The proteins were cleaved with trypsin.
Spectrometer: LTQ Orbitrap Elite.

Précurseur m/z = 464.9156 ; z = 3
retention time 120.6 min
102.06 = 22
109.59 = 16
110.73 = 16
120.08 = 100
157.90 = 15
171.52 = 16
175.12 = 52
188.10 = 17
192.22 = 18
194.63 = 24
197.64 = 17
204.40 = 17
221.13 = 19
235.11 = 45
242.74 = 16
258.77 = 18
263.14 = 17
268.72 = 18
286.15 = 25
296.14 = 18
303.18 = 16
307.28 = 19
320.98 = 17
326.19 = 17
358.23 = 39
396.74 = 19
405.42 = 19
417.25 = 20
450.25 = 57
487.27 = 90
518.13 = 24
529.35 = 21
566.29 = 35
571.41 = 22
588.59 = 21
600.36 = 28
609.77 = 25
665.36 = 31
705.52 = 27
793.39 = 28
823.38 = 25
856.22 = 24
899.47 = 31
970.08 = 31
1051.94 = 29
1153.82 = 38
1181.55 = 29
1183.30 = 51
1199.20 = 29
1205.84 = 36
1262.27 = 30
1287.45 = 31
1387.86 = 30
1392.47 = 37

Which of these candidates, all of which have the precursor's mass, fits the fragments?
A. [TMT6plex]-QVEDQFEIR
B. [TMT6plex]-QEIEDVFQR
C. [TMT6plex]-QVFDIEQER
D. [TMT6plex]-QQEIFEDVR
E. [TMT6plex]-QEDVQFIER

Which one? B, [TMT6plex]-QEIEDVFQR.

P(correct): 0.99
Annotated peaks:
102.06: imm(E)
120.08: imm(F)
175.12: y1
286.15: y2-NH3
303.18: y2
358.23: b1
450.25: y3
487.27: b2
600.36: b3
793.39: y6